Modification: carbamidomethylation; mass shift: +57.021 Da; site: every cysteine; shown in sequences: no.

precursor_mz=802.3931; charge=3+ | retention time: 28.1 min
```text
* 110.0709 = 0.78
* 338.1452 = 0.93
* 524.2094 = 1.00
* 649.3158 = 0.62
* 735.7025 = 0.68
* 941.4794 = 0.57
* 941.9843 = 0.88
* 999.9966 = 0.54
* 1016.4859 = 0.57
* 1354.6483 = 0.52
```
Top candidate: AEHADPFAVLGPHDDGQGGVFIR
Probability: 0.60
Peak identities: 649.32 (y12++); 1354.65 (y13); 941.48 (y18++); 735.70 (y21+++); 338.15 (b3); 524.21 (b5); 110.07 (imm(H)); 941.98 (y18++ isotope)

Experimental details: Recorded for this sample: material: biological traces on historical clothing; extract: SDS-PAGE single band, trypsin digest. Proteins were proteolysed with trypsin. The data come from Orbitrap Astral.